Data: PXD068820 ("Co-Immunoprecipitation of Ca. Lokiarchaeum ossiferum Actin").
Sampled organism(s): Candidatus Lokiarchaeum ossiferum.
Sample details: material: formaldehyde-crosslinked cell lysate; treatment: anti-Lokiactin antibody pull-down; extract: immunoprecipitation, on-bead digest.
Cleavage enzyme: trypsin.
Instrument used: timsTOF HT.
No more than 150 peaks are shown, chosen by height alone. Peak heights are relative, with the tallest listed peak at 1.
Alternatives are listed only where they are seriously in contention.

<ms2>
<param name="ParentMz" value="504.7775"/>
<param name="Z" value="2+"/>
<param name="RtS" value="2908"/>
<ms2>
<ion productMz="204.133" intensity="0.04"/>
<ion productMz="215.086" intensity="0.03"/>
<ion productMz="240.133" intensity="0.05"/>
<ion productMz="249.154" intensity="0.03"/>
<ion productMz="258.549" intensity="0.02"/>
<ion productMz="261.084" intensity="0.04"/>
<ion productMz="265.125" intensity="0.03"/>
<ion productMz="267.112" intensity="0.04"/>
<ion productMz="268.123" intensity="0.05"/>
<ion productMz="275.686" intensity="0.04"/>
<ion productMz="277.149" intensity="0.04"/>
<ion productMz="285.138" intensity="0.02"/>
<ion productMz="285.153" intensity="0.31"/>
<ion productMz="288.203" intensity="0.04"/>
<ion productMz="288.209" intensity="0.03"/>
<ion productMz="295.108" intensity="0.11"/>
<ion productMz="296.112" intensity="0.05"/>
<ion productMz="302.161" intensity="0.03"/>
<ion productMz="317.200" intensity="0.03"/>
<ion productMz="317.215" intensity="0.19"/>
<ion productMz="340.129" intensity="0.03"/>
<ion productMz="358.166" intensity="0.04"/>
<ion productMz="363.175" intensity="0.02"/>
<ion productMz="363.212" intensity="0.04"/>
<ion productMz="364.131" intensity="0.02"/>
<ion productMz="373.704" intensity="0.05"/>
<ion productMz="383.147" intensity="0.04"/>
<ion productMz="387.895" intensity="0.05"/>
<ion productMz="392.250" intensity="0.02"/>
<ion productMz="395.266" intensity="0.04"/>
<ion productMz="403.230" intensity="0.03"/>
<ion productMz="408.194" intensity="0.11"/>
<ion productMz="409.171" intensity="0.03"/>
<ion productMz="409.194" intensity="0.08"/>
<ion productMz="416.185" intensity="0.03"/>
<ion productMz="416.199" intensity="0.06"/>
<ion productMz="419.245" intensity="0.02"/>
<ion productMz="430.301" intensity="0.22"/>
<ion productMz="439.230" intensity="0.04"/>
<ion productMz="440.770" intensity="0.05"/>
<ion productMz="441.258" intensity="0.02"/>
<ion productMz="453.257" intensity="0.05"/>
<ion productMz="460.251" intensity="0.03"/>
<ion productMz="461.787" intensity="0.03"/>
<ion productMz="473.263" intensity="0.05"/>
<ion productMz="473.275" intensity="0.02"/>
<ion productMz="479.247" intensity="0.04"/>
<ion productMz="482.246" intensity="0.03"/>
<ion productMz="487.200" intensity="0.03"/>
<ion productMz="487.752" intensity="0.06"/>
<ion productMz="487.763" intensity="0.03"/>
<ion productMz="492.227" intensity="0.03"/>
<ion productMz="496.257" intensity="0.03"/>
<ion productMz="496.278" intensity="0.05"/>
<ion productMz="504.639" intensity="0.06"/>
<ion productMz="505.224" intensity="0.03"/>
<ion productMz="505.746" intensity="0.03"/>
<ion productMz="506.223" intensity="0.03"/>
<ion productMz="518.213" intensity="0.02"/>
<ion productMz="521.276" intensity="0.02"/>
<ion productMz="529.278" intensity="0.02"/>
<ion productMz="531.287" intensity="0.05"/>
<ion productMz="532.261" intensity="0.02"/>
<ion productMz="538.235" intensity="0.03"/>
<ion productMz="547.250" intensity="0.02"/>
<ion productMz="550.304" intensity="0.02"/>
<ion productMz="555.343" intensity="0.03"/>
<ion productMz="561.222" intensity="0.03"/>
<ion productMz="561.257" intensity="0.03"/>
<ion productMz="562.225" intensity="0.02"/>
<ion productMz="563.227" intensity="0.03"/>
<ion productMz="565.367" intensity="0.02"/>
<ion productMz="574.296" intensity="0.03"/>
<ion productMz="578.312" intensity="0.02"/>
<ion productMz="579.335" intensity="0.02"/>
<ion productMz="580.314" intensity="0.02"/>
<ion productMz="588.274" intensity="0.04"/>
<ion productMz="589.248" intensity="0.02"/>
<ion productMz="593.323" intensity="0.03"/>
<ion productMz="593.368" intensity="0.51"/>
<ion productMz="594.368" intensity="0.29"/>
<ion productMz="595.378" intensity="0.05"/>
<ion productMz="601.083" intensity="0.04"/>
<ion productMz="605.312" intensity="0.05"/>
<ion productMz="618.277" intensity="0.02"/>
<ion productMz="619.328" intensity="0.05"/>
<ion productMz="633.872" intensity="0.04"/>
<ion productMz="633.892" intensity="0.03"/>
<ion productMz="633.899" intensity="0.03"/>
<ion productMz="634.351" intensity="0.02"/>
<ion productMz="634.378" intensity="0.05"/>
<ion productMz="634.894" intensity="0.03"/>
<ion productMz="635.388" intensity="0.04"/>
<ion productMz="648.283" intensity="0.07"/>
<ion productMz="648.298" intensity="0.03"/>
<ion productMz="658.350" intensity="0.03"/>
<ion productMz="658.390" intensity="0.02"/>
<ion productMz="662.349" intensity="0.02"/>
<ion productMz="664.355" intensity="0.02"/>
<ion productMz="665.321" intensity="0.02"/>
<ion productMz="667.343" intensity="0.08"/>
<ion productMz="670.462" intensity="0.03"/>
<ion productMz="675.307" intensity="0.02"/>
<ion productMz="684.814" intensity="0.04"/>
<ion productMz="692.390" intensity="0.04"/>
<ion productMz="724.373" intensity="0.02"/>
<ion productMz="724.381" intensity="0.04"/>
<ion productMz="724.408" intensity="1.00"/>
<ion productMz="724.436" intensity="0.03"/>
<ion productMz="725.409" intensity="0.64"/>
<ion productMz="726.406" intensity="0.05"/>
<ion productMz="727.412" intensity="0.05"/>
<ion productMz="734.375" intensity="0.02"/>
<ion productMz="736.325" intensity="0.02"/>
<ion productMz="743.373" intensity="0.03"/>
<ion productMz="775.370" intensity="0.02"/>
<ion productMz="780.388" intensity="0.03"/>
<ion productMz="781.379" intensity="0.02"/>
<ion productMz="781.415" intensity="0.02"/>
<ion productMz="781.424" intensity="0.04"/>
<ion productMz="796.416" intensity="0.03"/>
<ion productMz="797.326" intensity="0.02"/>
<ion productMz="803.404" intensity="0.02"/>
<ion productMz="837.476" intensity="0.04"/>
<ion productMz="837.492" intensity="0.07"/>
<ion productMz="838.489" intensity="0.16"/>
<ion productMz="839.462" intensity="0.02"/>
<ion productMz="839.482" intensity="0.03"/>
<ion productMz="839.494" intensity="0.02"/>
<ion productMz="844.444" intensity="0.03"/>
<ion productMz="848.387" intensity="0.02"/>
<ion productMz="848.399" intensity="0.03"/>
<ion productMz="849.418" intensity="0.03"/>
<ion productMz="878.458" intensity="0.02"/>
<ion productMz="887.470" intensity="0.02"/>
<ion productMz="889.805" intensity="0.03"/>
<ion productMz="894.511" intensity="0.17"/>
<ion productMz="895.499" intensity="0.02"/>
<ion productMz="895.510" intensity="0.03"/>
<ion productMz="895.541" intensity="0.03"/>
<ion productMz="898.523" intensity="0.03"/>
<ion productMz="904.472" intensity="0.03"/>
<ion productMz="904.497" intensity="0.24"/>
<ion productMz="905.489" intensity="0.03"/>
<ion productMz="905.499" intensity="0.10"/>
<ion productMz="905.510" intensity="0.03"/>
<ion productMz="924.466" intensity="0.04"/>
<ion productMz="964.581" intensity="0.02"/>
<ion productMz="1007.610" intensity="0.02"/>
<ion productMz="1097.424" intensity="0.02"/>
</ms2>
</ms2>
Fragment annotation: y2 +GK (204.133) | y3 +L (317.215) | y4 +I (430.301) | y5 +Y (593.368) | y6 +M (724.408) | y7 +L (837.492) | y7 2+ (419.245) | y8 +G (894.511) | b3 +NGL (285.153) | b4 +M (416.199) | b5-H2O (561.257) | b6-NH3 (675.307) | b8-H2O (844.444) | int LMY (408.194) | int LMYI (521.276) | y5 isotope (594.368) | y6 isotope (725.409) | y6 2nd isotope (726.406) | y6 3rd isotope (727.412) | y8 isotope (895.510)
Top candidate: NGLMYILGK
Assignment confidence: 99%
Could also be: none
Chemical formula: C46H77N11O12S
Bonds covered: 7 of 8
Protein match: Ribose 1,5-bisphosphate isomerase (NEF87_003641, A0ABY6HXR0)
Organism: Candidatus Lokiarchaeum
Precursor neutral mass: 1007.540 Da